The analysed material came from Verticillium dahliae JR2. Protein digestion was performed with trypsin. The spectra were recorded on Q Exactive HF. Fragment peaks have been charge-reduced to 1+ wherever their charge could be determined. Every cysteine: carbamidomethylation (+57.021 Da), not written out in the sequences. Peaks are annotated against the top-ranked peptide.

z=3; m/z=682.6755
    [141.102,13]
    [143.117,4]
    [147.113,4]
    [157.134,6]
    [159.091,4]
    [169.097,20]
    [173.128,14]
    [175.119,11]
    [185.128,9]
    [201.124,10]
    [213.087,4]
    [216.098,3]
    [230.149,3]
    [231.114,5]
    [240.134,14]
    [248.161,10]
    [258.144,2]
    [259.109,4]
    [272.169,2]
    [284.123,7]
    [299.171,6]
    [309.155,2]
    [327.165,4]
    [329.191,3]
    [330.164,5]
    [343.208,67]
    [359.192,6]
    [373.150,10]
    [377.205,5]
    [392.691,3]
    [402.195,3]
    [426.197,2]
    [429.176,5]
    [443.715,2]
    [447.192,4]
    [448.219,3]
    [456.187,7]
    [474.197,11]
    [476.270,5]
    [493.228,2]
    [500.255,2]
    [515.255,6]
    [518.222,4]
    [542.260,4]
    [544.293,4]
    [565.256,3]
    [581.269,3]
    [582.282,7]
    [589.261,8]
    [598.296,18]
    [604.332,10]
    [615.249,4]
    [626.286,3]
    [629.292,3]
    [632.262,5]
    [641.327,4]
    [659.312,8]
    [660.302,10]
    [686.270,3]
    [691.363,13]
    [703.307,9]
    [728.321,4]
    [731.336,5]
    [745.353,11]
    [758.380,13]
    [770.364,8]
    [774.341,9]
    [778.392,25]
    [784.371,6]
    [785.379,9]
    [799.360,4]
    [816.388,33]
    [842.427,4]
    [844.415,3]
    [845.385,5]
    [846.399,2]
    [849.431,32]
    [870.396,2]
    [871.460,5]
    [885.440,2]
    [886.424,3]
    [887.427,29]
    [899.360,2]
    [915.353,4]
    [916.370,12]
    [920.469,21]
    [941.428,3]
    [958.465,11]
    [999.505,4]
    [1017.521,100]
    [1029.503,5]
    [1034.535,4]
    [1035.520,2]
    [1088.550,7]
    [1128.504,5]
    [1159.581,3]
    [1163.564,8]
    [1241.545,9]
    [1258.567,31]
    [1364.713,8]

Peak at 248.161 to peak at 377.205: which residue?
With a residue mass of 129.043, glutamate (E) matches the gap of 129.044.

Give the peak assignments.
y(1) +K at 147.11; y(2) +T at 248.16; y(3) +E at 377.21; y(4) +V at 476.27; y(6) +GA at 604.33; y(7) +S at 691.36; y(8) +S at 778.39; y(9) +A at 849.43; y(10) +A at 920.47; y(11) +P at 1017.52; y(12) +A at 1088.55; b(2) +IA at 185.13; b(3) +N at 299.17; b(6) +PDA at 582.28; b(7) +Y at 745.35; b(8) +A at 816.39; b(9) +A at 887.43; b(10) +A at 958.47; b(11) +A at 1029.50; y(2)-H2O at 230.15; y(3)-H2O at 359.19; y(11)-H2O at 999.51; y(11)-H2O(2+) at 500.26; b(6)-NH3 at 565.26; b(7)-NH3 at 728.32; b(8)-NH3 at 799.36; b(9)-NH3 at 870.40; b(10)-NH3 at 941.43; a(2) at 157.13; int. AP-CO at 141.10; int. AP at 169.10; int. PD at 213.09; int. SGA at 216.10; int. AAP at 240.13; int. PDA at 284.12; int. PAAS at 327.17; int. VET at 330.16; int. PDAYA at 518.22; int. PDAYAA at 589.26

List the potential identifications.
IANPDAYAAAAPAASSGAVETK, 99%

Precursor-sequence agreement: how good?
-0.9 ppm, based on a calculated m/z of 682.6761.